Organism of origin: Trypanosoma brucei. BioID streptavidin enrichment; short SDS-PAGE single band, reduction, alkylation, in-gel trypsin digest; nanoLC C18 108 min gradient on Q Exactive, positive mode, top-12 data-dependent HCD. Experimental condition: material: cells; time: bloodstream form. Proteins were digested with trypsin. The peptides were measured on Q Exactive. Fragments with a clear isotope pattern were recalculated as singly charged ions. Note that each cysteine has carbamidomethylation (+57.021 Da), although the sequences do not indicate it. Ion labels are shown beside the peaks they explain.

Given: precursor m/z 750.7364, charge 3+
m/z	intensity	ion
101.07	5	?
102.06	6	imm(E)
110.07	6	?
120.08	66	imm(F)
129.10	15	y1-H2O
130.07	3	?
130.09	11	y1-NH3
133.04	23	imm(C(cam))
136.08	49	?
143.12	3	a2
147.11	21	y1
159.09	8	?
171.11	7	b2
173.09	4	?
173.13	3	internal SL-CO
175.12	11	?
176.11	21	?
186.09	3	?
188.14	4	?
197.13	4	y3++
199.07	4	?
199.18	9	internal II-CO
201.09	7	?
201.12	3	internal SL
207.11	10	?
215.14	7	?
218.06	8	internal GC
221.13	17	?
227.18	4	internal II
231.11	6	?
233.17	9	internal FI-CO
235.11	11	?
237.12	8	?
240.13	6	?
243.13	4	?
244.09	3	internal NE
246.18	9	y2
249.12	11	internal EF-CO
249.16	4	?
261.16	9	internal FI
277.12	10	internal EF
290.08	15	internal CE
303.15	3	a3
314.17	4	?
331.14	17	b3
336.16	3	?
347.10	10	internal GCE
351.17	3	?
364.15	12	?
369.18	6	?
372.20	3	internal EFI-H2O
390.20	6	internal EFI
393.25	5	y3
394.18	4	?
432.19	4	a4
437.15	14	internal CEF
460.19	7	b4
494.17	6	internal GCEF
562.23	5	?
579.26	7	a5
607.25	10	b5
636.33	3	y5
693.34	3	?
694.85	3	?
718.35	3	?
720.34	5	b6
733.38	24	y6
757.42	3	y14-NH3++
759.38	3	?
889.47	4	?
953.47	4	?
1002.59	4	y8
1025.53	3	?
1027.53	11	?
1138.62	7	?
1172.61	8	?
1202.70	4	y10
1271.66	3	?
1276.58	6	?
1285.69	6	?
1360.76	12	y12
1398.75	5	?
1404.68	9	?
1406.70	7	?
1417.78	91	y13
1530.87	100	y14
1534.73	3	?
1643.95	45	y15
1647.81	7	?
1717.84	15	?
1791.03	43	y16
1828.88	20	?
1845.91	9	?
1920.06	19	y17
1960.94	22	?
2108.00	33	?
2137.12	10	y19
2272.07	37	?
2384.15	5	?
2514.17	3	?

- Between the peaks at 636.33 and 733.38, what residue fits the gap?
  Peak-to-peak difference 97.05; matches proline (P), residue mass 97.05.

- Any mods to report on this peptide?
  Negative.

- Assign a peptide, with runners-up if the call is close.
  LGCEFIIGGTSLLRPNEFVK (prob. 99%)

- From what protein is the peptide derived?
  Syntaxin binding protein 1, putative (Tb09.160.0780, Q38FW1), residues 618 to 637.

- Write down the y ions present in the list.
  y1, y2, y3, y5, y6, y8, y10, y12, y13, y14, y15, y16, y17 and y19.

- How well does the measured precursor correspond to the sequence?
  The error is -0.2 ppm, given a calculated m/z of 750.7366.